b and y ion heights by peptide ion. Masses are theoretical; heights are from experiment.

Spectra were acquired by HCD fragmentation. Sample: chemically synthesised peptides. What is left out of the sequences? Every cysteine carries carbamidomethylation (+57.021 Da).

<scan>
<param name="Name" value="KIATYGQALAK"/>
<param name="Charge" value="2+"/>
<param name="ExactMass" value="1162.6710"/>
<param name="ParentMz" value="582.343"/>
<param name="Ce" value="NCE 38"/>
<ms2>
<ion x="147.113" int="70" label="y1"/>
<ion x="218.150" int="67" label="y2"/>
<ion x="242.186" int="22" label="b2"/>
<ion x="313.223" int="11" label="b3"/>
<ion x="331.234" int="34" label="y3"/>
<ion x="402.271" int="50" label="y4"/>
<ion x="518.295" int="23" label="y10^2+"/>
<ion x="530.330" int="7" label="y5"/>
<ion x="587.351" int="50" label="y6"/>
<ion x="634.356" int="12" label="b6"/>
<ion x="750.414" int="38" label="y7"/>
<ion x="762.414" int="24" label="b7"/>
<ion x="833.452" int="28" label="b8"/>
<ion x="851.462" int="43" label="y8"/>
<ion x="922.499" int="100" label="y9"/>
<ion x="1035.583" int="27" label="y10"/>
</ms2>
</scan>

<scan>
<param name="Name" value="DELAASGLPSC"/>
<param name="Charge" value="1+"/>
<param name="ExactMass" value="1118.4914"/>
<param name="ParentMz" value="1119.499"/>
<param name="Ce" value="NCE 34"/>
<ms2>
<ion x="179.048" int="18" label="y1"/>
<ion x="245.077" int="16" label="b2"/>
<ion x="266.081" int="25" label="y2"/>
<ion x="358.161" int="25" label="b3"/>
<ion x="363.133" int="100" label="y3"/>
<ion x="429.198" int="16" label="b4"/>
<ion x="476.217" int="6" label="y4"/>
<ion x="500.235" int="8" label="b5"/>
<ion x="533.239" int="1" label="y5"/>
<ion x="587.267" int="2" label="b6"/>
<ion x="620.271" int="1" label="y6"/>
<ion x="644.289" int="10" label="b7"/>
<ion x="691.308" int="1" label="y7"/>
<ion x="757.373" int="2" label="b8"/>
</ms2>
</scan>

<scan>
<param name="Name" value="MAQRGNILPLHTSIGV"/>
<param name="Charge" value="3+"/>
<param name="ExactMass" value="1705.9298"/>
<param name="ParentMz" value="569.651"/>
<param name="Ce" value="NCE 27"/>
<ms2>
<ion x="118.086" int="10" label="y1"/>
<ion x="175.108" int="25" label="y2"/>
<ion x="203.085" int="3" label="b2"/>
<ion x="288.192" int="2" label="y3"/>
<ion x="329.658" int="8" label="b6^2+"/>
<ion x="386.200" int="26" label="b7^2+"/>
<ion x="412.237" int="10" label="y8^2+"/>
<ion x="442.742" int="5" label="b8^2+"/>
<ion x="468.779" int="1" label="y9^2+"/>
<ion x="476.271" int="1" label="y5"/>
<ion x="487.245" int="2" label="b4"/>
<ion x="491.269" int="2" label="b9^2+"/>
<ion x="613.330" int="9" label="y6"/>
<ion x="616.340" int="6" label="b11^2+"/>
<ion x="658.309" int="24" label="b6"/>
<ion x="666.864" int="7" label="b12^2+"/>
<ion x="710.380" int="14" label="b13^2+"/>
<ion x="726.414" int="3" label="y7"/>
<ion x="752.933" int="11" label="y14^2+"/>
<ion x="766.922" int="6" label="b14^2+"/>
<ion x="771.393" int="87" label="b7"/>
<ion x="788.452" int="12" label="y15^2+"/>
<ion x="795.433" int="24" label="b15^2+"/>
<ion x="823.467" int="100" label="y8"/>
<ion x="884.477" int="15" label="b8"/>
<ion x="936.551" int="5" label="y9"/>
<ion x="1094.614" int="3" label="b10"/>
</ms2>
</scan>

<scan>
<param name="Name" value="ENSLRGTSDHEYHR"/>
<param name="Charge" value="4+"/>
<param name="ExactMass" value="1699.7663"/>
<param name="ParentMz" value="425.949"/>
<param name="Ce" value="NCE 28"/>
<ms2>
<ion x="175.119" int="16" label="y1"/>
<ion x="238.124" int="4" label="y3^2+"/>
<ion x="244.093" int="1" label="b2"/>
<ion x="247.786" int="1" label="y5^3+"/>
<ion x="286.128" int="1" label="y6^3+"/>
<ion x="302.646" int="3" label="y4^2+"/>
<ion x="312.178" int="8" label="y2"/>
<ion x="315.139" int="3" label="y7^3+"/>
<ion x="348.821" int="2" label="y8^3+"/>
<ion x="371.175" int="36" label="y5^2+"/>
<ion x="419.862" int="79" label="y10^3+"/>
<ion x="428.688" int="7" label="y6^2+"/>
<ion x="457.557" int="26" label="y11^3+"/>
<ion x="472.204" int="37" label="y7^2+"/>
<ion x="475.241" int="27" label="y3"/>
<ion x="486.568" int="100" label="y12^3+"/>
<ion x="522.728" int="10" label="y8^2+"/>
<ion x="524.582" int="32" label="y13^3+"/>
<ion x="549.252" int="1" label="b10^2+"/>
<ion x="551.239" int="33" label="y9^2+"/>
<ion x="604.284" int="27" label="y4"/>
<ion x="685.832" int="1" label="y11^2+"/>
<ion x="741.343" int="3" label="y5"/>
<ion x="943.402" int="1" label="y7"/>
</ms2>
</scan>

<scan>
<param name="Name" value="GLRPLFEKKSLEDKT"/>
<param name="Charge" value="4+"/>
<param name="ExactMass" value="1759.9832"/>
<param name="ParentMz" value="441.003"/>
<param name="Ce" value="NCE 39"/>
<ms2>
<ion x="120.066" int="18" label="y1"/>
<ion x="164.111" int="14" label="b3^2+"/>
<ion x="171.113" int="11" label="b2"/>
<ion x="212.637" int="1" label="b4^2+"/>
<ion x="248.160" int="15" label="y2"/>
<ion x="269.179" int="1" label="b5^2+"/>
<ion x="327.214" int="100" label="b3"/>
<ion x="342.713" int="1" label="b6^2+"/>
<ion x="363.187" int="11" label="y3"/>
<ion x="386.233" int="2" label="b10^3+"/>
<ion x="407.235" int="3" label="b7^2+"/>
<ion x="410.724" int="1" label="y7^2+"/>
<ion x="424.267" int="19" label="b4"/>
<ion x="474.772" int="3" label="y8^2+"/>
<ion x="492.230" int="6" label="y4"/>
<ion x="535.329" int="1" label="b9^2+"/>
<ion x="537.351" int="67" label="b5"/>
<ion x="578.846" int="4" label="b10^2+"/>
<ion x="605.314" int="3" label="y5"/>
<ion x="635.388" int="2" label="b11^2+"/>
<ion x="684.419" int="10" label="b6"/>
<ion x="692.346" int="7" label="y6"/>
<ion x="757.422" int="2" label="b13^2+"/>
<ion x="813.462" int="10" label="b7"/>
<ion x="820.441" int="7" label="y7"/>
<ion x="941.557" int="7" label="b8"/>
<ion x="948.536" int="1" label="y8"/>
</ms2>
</scan>

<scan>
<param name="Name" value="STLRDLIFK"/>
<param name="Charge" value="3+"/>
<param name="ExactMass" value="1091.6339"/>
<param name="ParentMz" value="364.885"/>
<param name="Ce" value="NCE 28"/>
<ms2>
<ion x="147.113" int="67" label="y1"/>
<ion x="189.087" int="19" label="b2"/>
<ion x="287.153" int="2" label="b5^2+"/>
<ion x="294.181" int="84" label="y2"/>
<ion x="396.242" int="11" label="y6^2+"/>
<ion x="407.265" int="15" label="y3"/>
<ion x="452.784" int="100" label="y7^2+"/>
<ion x="503.308" int="59" label="y8^2+"/>
<ion x="520.349" int="5" label="y4"/>
<ion x="573.299" int="17" label="b5"/>
<ion x="635.376" int="4" label="y5"/>
<ion x="686.383" int="17" label="b6"/>
<ion x="799.467" int="4" label="b7"/>
</ms2>
</scan>

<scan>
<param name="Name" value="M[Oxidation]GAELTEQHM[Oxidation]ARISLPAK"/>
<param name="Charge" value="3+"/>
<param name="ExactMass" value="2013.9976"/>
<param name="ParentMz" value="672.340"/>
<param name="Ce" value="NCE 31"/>
<ms2>
<ion x="147.113" int="51" label="y1"/>
<ion x="205.064" int="84" label="b2"/>
<ion x="218.150" int="6" label="y2"/>
<ion x="276.101" int="96" label="b3"/>
<ion x="315.203" int="78" label="y3"/>
<ion x="405.144" int="26" label="b4"/>
<ion x="428.287" int="7" label="y4"/>
<ion x="501.792" int="4" label="y9^2+"/>
<ion x="518.228" int="6" label="b5"/>
<ion x="634.351" int="15" label="y11^2+"/>
<ion x="698.872" int="28" label="y12^2+"/>
<ion x="749.396" int="100" label="y13^2+"/>
<ion x="805.938" int="64" label="y14^2+"/>
<ion x="850.908" int="7" label="b15^2+"/>
<ion x="870.459" int="63" label="y15^2+"/>
<ion x="899.435" int="10" label="b16^2+"/>
<ion x="905.978" int="26" label="y16^2+"/>
<ion x="934.488" int="25" label="y17^2+"/>
</ms2>
</scan>

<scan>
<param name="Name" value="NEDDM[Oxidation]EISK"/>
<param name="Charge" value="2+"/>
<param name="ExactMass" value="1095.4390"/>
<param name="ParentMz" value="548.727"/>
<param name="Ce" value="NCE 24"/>
<ms2>
<ion x="147.113" int="7" label="y1"/>
<ion x="234.145" int="28" label="y2"/>
<ion x="244.093" int="47" label="b2"/>
<ion x="347.229" int="7" label="y3"/>
<ion x="359.120" int="8" label="b3"/>
<ion x="476.271" int="6" label="y4"/>
<ion x="491.705" int="10" label="y8^2+"/>
<ion x="623.307" int="4" label="y5"/>
<ion x="738.334" int="16" label="y6"/>
<ion x="853.361" int="100" label="y7"/>
<ion x="982.403" int="8" label="y8"/>
</ms2>
</scan>

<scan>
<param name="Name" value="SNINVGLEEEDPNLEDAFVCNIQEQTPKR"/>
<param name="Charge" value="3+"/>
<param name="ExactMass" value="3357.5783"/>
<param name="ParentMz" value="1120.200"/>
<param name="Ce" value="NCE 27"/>
<ms2>
<ion x="175.119" int="22" label="y1"/>
<ion x="202.082" int="100" label="b2"/>
<ion x="315.166" int="44" label="b3"/>
<ion x="400.267" int="36" label="y3"/>
<ion x="429.209" int="75" label="b4"/>
<ion x="500.283" int="23" label="y8^2+"/>
<ion x="501.314" int="20" label="y4"/>
<ion x="528.278" int="86" label="b5"/>
<ion x="557.304" int="8" label="y9^2+"/>
<ion x="585.299" int="14" label="b6"/>
<ion x="629.373" int="12" label="y5"/>
<ion x="637.320" int="17" label="y10^2+"/>
<ion x="686.854" int="10" label="y11^2+"/>
<ion x="698.383" int="14" label="b7"/>
<ion x="758.416" int="16" label="y6"/>
<ion x="760.388" int="6" label="y12^2+"/>
<ion x="795.906" int="7" label="y13^2+"/>
<ion x="827.426" int="9" label="b8"/>
<ion x="853.420" int="6" label="y14^2+"/>
<ion x="886.474" int="25" label="y7"/>
<ion x="917.941" int="9" label="y15^2+"/>
<ion x="974.483" int="3" label="y16^2+"/>
<ion x="999.558" int="8" label="y8"/>
<ion x="1031.505" int="7" label="y17^2+"/>
<ion x="1080.031" int="85" label="y18^2+"/>
<ion x="1113.601" int="12" label="y9"/>
<ion x="1137.545" int="18" label="y19^2+"/>
<ion x="1202.066" int="11" label="y20^2+"/>
<ion x="1266.587" int="16" label="y21^2+"/>
<ion x="1273.632" int="30" label="y10"/>
<ion x="1331.109" int="21" label="y22^2+"/>
<ion x="1372.700" int="13" label="y11"/>
<ion x="1387.651" int="9" label="y23^2+"/>
<ion x="1416.161" int="51" label="y24^2+"/>
<ion x="1465.695" int="8" label="y25^2+"/>
<ion x="1519.769" int="8" label="y12"/>
<ion x="1522.717" int="7" label="y26^2+"/>
<ion x="1590.806" int="11" label="y13"/>
<ion x="1705.833" int="5" label="y14"/>
</ms2>
</scan>

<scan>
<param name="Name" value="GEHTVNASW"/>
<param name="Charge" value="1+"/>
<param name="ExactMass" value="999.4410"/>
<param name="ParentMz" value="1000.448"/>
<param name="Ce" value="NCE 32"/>
<ms2>
<ion x="292.129" int="7" label="y2"/>
<ion x="324.130" int="60" label="b3"/>
<ion x="425.178" int="100" label="b4"/>
<ion x="524.246" int="30" label="b5"/>
<ion x="638.289" int="32" label="b6"/>
<ion x="709.326" int="38" label="b7"/>
<ion x="796.358" int="19" label="b8"/>
<ion x="814.384" int="12" label="y7"/>
</ms2>
</scan>

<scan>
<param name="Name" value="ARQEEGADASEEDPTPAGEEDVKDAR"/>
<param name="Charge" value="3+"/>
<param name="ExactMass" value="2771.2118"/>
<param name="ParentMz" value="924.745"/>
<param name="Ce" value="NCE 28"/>
<ms2>
<ion x="175.119" int="4" label="y1"/>
<ion x="181.095" int="1" label="y3^2+"/>
<ion x="228.146" int="2" label="b2"/>
<ion x="246.156" int="42" label="y2"/>
<ion x="294.677" int="1" label="y5^2+"/>
<ion x="352.190" int="1" label="y6^2+"/>
<ion x="356.204" int="1" label="b3"/>
<ion x="361.183" int="6" label="y3"/>
<ion x="416.712" int="2" label="y7^2+"/>
<ion x="429.191" int="2" label="b8^2+"/>
<ion x="464.710" int="3" label="b9^2+"/>
<ion x="481.233" int="1" label="y8^2+"/>
<ion x="485.247" int="3" label="b4"/>
<ion x="489.278" int="4" label="y4"/>
<ion x="508.226" int="3" label="b10^2+"/>
<ion x="509.744" int="9" label="y9^2+"/>
<ion x="545.262" int="2" label="y10^2+"/>
<ion x="572.747" int="2" label="b11^2+"/>
<ion x="588.346" int="7" label="y5"/>
<ion x="593.789" int="100" label="y11^2+"/>
<ion x="614.289" int="8" label="b5"/>
<ion x="637.268" int="3" label="b12^2+"/>
<ion x="644.312" int="3" label="y12^2+"/>
<ion x="671.311" int="3" label="b6"/>
<ion x="692.839" int="59" label="y13^2+"/>
<ion x="694.782" int="9" label="b13^2+"/>
<ion x="703.373" int="4" label="y6"/>
<ion x="742.348" int="8" label="b7"/>
<ion x="743.308" int="3" label="b14^2+"/>
<ion x="750.352" int="8" label="y14^2+"/>
<ion x="793.832" int="6" label="b15^2+"/>
<ion x="814.874" int="2" label="y15^2+"/>
<ion x="832.416" int="6" label="y7"/>
<ion x="842.358" int="1" label="b16^2+"/>
<ion x="857.375" int="16" label="b8"/>
<ion x="877.877" int="2" label="b17^2+"/>
<ion x="879.395" int="2" label="y16^2+"/>
<ion x="906.388" int="1" label="b18^2+"/>
<ion x="922.911" int="1" label="y17^2+"/>
<ion x="928.412" int="14" label="b9"/>
<ion x="958.429" int="4" label="y18^2+"/>
<ion x="961.458" int="4" label="y8"/>
<ion x="1015.444" int="7" label="b10"/>
<ion x="1015.943" int="1" label="y19^2+"/>
<ion x="1018.480" int="15" label="y9"/>
<ion x="1079.972" int="1" label="y21^2+"/>
<ion x="1089.517" int="6" label="y10"/>
<ion x="1092.944" int="1" label="b21^2+"/>
<ion x="1144.487" int="8" label="b11"/>
<ion x="1144.494" int="8" label="y22^2+"/>
<ion x="1186.570" int="49" label="y11"/>
<ion x="1264.039" int="8" label="b24^2+"/>
<ion x="1273.529" int="10" label="b12"/>
<ion x="1287.618" int="4" label="y12"/>
<ion x="1299.557" int="1" label="b25^2+"/>
<ion x="1384.670" int="13" label="y13"/>
<ion x="1388.556" int="49" label="b13"/>
<ion x="1499.697" int="3" label="y14"/>
<ion x="1586.656" int="14" label="b15"/>
<ion x="1628.740" int="1" label="y15"/>
<ion x="1754.746" int="1" label="b17"/>
</ms2>
</scan>

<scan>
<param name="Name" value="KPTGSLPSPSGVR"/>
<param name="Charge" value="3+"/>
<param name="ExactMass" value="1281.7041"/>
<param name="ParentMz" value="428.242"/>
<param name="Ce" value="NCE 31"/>
<ms2>
<ion x="175.119" int="12" label="y1"/>
<ion x="226.155" int="8" label="b2"/>
<ion x="258.150" int="34" label="y5^2+"/>
<ion x="327.203" int="2" label="b3"/>
<ion x="331.209" int="10" label="y3"/>
<ion x="350.193" int="7" label="y7^2+"/>
<ion x="384.224" int="1" label="b4"/>
<ion x="418.241" int="42" label="y4"/>
<ion x="471.256" int="20" label="b5"/>
<ion x="515.294" int="100" label="y5"/>
<ion x="584.340" int="87" label="b6"/>
<ion x="602.326" int="29" label="y6"/>
<ion x="699.378" int="16" label="y7"/>
<ion x="768.425" int="8" label="b8"/>
</ms2>
</scan>